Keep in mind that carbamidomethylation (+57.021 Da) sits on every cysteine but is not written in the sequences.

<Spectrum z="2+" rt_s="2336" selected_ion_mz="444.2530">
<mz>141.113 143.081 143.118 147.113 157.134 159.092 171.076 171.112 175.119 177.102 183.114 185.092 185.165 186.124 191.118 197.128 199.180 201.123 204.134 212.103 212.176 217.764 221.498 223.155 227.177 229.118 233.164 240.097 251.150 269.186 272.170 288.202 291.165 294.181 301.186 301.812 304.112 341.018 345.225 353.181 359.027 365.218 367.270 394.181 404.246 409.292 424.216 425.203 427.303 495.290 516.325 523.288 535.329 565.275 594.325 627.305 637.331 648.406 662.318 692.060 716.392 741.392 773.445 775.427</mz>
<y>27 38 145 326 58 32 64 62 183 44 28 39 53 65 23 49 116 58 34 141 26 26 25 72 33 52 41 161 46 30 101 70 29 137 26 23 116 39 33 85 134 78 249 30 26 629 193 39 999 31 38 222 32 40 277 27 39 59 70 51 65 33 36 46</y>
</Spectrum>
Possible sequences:
1. QE[-18.0106]IAVAFK (confidence 85%)
Mods: dehydration on E2
Theoretical neutral mass: 886.4913 Da
Error: +0.2 ppm
Measured neutral mass: 886.491 Da
Order not fixed by the main ion series: Q1-E2
Ions assigned:
y(1) 147.113
a(2) 212.103
b(2) 240.097
y(2) 294.181
b(3) 353.181
y(3) 365.218
b(4) 424.216
a(5) 495.290
b(5) 523.288
b(6) 594.325
y(6) 648.406
b(7) 741.392

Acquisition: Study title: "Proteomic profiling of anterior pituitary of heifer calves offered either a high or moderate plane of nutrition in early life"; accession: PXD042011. Organism: Bos taurus. Experimental condition: material: anterior pituitary; time: 21 weeks of age. The protease here was trypsin. Setup: Q Exactive HF, HCD.